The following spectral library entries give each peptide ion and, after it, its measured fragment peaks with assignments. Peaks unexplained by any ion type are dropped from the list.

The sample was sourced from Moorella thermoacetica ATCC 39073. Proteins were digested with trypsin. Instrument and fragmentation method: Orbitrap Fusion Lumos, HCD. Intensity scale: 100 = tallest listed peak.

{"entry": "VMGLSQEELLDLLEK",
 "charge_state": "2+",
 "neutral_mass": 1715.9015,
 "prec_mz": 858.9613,
 "mzs": [129.102, 143.118, 147.113, 171.113, 201.124, 203.121, 215.139, 216.099, 229.118, 231.117, 243.135, 258.145, 276.157, 288.138, 342.203, 389.240, 471.247, 502.325, 617.351, 730.435, 843.524, 972.565, 1101.606, 1212.641, 1229.658, 1316.698, 1486.804],
 "intensities": [21, 24, 18, 15, 31, 93, 17, 20, 25, 46, 15, 31, 18, 100, 17, 26, 18, 35, 43, 33, 22, 28, 42, 20, 18, 45, 24],
 "ion": ["y1-H2O", "int. GL-CO", "y1", "int. GL", "int. LS", "a2", "int. EL-CO", "int. SQ", "int. LD", "b2", "int. EL", "y2-H2O", "y2", "b3", "int. LLD", "y3", "int. ELLD", "y4", "y5", "y6", "y7", "y8", "y9", "y10-NH3", "y10", "y11", "y13"]}
ID confidence: secure, 99%

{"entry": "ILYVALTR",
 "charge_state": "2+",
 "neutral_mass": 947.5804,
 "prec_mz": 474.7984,
 "mzs": [136.076, 175.119, 199.181, 227.176, 460.288, 559.358, 722.421, 835.504],
 "intensities": [32, 48, 53, 21, 22, 30, 100, 18],
 "ion": ["Imm-Y", "y1", "a2", "b2", "y4", "y5", "y6", "y7"]}
ID confidence: secure, 99%

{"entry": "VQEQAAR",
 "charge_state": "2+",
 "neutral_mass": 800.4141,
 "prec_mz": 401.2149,
 "mzs": [158.092, 175.119, 211.107, 228.135, 246.156, 317.192, 342.673, 357.175, 428.218, 445.253, 574.297, 685.323, 702.351],
 "intensities": [16, 73, 13, 22, 15, 11, 25, 15, 18, 24, 100, 27, 33],
 "ion": ["y1-NH3", "y1", "b2-NH3", "b2", "y2", "y3", "y6-H2O^2", "b3", "y4-NH3", "y4", "y5", "y6-NH3", "y6"]}
ID confidence: secure, 99%

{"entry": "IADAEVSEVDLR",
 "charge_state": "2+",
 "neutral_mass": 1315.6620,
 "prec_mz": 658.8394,
 "mzs": [157.134, 159.077, 175.119, 185.129, 187.072, 201.087, 258.109, 288.203, 300.155, 316.114, 343.198, 371.193, 387.150, 403.230, 415.181, 500.234, 502.299, 631.344, 718.374, 817.442, 928.476, 946.484, 1017.523, 1132.549, 1203.587],
 "intensities": [33, 8, 15, 26, 14, 10, 8, 82, 43, 19, 6, 8, 17, 8, 6, 9, 14, 15, 100, 83, 8, 58, 44, 82, 39],
 "ion": ["a2", "int. AD-CO", "y1", "b2", "int. AD", "int. AE", "int. ADA", "y2", "b3", "int. DAE", "a4", "b4", "int. ADAE", "y3", "int. DAEV", "b5", "y4", "y5", "y6", "y7", "y8-H2O", "y8", "y9", "y10", "y11"]}
ID confidence: secure, 99%